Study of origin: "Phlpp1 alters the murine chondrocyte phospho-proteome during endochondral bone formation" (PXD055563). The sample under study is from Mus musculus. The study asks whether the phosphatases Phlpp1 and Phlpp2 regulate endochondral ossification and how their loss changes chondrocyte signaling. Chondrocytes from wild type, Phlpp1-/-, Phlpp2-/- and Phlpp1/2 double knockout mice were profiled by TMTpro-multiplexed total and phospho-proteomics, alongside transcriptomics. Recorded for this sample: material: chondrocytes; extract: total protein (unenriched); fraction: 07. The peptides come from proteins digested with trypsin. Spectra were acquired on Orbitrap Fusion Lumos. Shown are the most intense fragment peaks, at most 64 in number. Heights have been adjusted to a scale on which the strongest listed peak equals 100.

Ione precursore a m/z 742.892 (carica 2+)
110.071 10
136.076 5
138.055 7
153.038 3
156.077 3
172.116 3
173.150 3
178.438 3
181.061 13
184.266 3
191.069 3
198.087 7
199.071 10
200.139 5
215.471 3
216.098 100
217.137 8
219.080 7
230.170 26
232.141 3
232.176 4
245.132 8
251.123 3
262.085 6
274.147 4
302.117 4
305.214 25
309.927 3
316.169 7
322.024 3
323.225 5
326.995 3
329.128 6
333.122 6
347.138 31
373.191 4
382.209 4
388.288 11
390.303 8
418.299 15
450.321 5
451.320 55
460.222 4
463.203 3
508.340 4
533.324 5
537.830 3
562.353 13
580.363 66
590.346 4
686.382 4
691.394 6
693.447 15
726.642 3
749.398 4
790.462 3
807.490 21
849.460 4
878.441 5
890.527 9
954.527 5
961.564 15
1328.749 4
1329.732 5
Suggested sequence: SQMLAM(ox)NIEK(tmtpro), near certain
Modified residues: oxidation on M6 and a TMTpro tag on K10; Chemical formula: C56[13C]7H110N14[15N]2O20S2; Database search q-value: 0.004; From protein: Eukaryotic translation initiation factor 3 subunit E (Eif3e, P60229); Residues: 415-424; Order not shown by the fragments: S1-Q2
Identified fragments:
110.071 10 <n/a>
136.076 5 <n/a>
138.055 7 <n/a>
153.038 3 <n/a>
156.077 3 <n/a>
172.116 3 <n/a>
173.150 3 <n/a>
178.438 3 <n/a>
181.061 13 <n/a>
184.266 3 <n/a>
191.069 3 <n/a>
198.087 7 <b2-H2O>
199.071 10 <b2-NH3>
200.139 5 <n/a>
215.471 3 <n/a>
216.098 100 <b2>
217.137 8 <internal ML-CO>
219.080 7 <internal AM(ox)>
230.170 26 <n/a>
232.141 3 <n/a>
232.176 4 <n/a>
245.132 8 <internal ML>
251.123 3 <n/a>
262.085 6 <internal M(ox)N>
274.147 4 <n/a>
302.117 4 <n/a>
305.214 25 <tag ion>
309.927 3 <n/a>
316.169 7 <internal MLA>
322.024 3 <n/a>
323.225 5 <n/a>
326.995 3 <n/a>
329.128 6 <b3-H2O>
333.122 6 <internal AM(ox)N>
347.138 31 <b3>
373.191 4 <internal QML>
382.209 4 <n/a>
388.288 11 <n/a>
390.303 8 <n/a>
418.299 15 <n/a>
450.321 5 <n/a>
451.320 55 <y1>
460.222 4 <b4>
463.203 3 <internal MLAM(ox)>
508.340 4 <n/a>
533.324 5 <n/a>
537.830 3 <n/a>
562.353 13 <y2-H2O>
580.363 66 <y2>
590.346 4 <n/a>
686.382 4 <n/a>
691.394 6 <n/a>
693.447 15 <y3>
726.642 3 <n/a>
749.398 4 <n/a>
790.462 3 <y4-NH3>
807.490 21 <y4>
849.460 4 <n/a>
878.441 5 <n/a>
890.527 9 <y5-CH4SO>
954.527 5 <y5>
961.564 15 <y6-CH4SO>
1328.749 4 <n/a>
1329.732 5 <n/a>